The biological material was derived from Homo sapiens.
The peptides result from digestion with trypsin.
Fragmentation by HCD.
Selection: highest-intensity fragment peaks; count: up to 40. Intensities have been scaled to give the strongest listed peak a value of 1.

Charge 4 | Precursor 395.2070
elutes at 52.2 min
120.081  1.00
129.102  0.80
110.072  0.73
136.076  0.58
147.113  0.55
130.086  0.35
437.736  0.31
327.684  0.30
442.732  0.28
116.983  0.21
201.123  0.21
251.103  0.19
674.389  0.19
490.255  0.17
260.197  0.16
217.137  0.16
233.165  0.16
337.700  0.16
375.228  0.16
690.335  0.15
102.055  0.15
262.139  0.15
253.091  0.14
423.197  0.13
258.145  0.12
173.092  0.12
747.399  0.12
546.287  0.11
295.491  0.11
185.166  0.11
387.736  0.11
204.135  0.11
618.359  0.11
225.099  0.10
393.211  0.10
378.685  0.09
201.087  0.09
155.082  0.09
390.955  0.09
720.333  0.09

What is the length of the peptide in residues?
Number of residues: 14.

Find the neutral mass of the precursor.
1576.799 Da = 4 × (m/z − 1.00728).

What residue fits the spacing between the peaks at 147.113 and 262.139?
Difference 115.026, in line with aspartate (D) (residue mass 115.027).

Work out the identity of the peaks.
147.113 (y1) | 262.139 (y2) | 618.359 (y5) | 747.399 (y6) | 442.732 (y7^2) | 295.491 (y7^3) | 253.091 (b2) | 423.197 (b4) | 129.102 (y1-H2O) | 130.086 (y1-NH3) | 225.099 (a2) | 390.955 (prec-NH3^4) | 102.055 (imm. E) | 110.072 (imm. H)

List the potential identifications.
#1 HDIGATVHELSRDK - 0.99

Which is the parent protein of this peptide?
Phenylalanine-4-hydroxylase (PAH, P00439), residues 100 to 113.

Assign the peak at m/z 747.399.
m/z: 747.399 | Ion: y6 | Description: the last 6 residues (ELSRDK), charge 1+